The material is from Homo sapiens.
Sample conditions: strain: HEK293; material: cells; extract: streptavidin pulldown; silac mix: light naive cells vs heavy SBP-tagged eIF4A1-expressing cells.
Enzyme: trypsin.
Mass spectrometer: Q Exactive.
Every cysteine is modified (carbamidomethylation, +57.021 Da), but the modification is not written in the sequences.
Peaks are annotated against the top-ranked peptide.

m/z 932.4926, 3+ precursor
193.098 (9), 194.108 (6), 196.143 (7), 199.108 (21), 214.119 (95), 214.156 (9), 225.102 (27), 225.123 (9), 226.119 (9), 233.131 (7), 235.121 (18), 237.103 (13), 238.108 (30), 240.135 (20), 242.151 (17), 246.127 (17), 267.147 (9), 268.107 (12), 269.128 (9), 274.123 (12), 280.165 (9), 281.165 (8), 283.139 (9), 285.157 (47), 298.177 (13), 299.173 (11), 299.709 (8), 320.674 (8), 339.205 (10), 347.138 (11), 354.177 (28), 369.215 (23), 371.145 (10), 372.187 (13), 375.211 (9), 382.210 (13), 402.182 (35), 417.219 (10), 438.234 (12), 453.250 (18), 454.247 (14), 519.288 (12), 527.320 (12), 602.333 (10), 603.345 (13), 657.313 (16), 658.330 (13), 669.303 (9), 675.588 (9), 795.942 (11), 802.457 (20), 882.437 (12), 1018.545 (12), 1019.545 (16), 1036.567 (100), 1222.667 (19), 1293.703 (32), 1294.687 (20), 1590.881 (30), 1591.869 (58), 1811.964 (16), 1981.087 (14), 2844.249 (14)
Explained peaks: internal PT = 199.108, b_2 = 214.119, internal LQ-CO = 214.156, internal PH = 235.121, internal LQ = 242.151, internal CL-CO = 246.127, b_3-H2O = 267.147, internal CL = 274.123, internal PTV-H2O = 280.165, b_3 = 285.157, internal PTV = 298.177, internal QIG = 299.173, internal SVC = 347.138, b_4-H2O = 354.177, internal PTVA = 369.215, b_4 = 372.187, y_3 = 375.211, internal CLQ = 402.182, b_5-H2O = 453.250, y_5 = 602.333, y_15 2+ = 795.942, y_7 = 802.457, y_9-H2O = 1018.545, y_9-NH3 = 1019.545, y_9 = 1036.567, y_11 = 1222.667, y_12 = 1293.703, y_15 = 1590.881
Best match: NVASVCLQIGYPTVASVPHSIINGYK[Label:13C(6)15N(2)]
Reliability: probable, 90%
Monoisotopic mass: 2794.4567 Da | Precursor error: -0.3 ppm | Share of listed intensity explained: 58% | Cleavages seen: 10 of 25 | Organism: Homo sapiens | Observed mass: 2794.456 Da | Order not shown by the fragments: N1-V2, V5-Y11, P12-V14, S16-V17, P18-H19, S20-I21, I22-N23, G24-K26